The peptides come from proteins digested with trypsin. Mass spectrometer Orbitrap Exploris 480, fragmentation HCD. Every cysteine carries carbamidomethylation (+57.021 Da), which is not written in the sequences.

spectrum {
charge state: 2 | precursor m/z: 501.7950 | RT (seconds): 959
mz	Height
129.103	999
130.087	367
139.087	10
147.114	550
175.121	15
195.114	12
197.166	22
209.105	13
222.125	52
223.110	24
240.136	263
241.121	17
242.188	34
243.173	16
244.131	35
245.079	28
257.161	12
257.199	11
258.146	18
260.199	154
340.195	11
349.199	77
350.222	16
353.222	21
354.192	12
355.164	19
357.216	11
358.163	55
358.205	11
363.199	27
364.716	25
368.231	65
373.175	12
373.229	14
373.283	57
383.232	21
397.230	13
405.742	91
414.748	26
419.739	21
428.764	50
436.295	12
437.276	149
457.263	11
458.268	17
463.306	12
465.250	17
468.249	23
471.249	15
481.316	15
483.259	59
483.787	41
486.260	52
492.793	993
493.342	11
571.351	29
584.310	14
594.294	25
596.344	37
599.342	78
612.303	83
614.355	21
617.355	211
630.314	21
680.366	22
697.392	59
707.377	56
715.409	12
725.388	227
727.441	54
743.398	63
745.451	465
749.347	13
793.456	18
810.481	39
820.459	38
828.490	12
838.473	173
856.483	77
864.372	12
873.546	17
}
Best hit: EKKDELLK
Confidence: 0.80
Other possibilities: nothing close
Matched peaks: 147.114 [y1 +K], 260.199 [y2 +L], 373.283 [y3 +L], 617.355 [y5 +DE], 745.451 [y6 +K], 373.229 [y6 2+], 873.546 [y7 +K], 437.276 [y7 2+], 258.146 [b2 +EK], 630.314 [b5 +KDE], 743.398 [b6 +L], 856.483 [b7 +L], 129.103 [y1-H2O], 130.087 [y1-NH3], 242.188 [y2-H2O], 243.173 [y2-NH3], 599.342 [y5-H2O], 727.441 [y6-H2O], 364.716 [y6-NH3 2+], 428.764 [y7-NH3 2+], 240.136 [b2-H2O], 241.121 [b2-NH3], 368.231 [b3-H2O], 483.259 [b4-H2O], 612.303 [b5-H2O], 725.388 [b6-H2O], 363.199 [b6-H2O 2+], 838.473 [b7-H2O], 419.739 [b7-H2O 2+], 828.490 [a7], 492.793 [p-H2O 2+], 244.131 [internal KD], 245.079 [internal DE], 257.199 [internal KK], 355.164 [internal KDE-H2O], 358.163 [internal DEL], 373.175 [internal KDE], 471.249 [internal DELL], 486.260 [internal KDEL]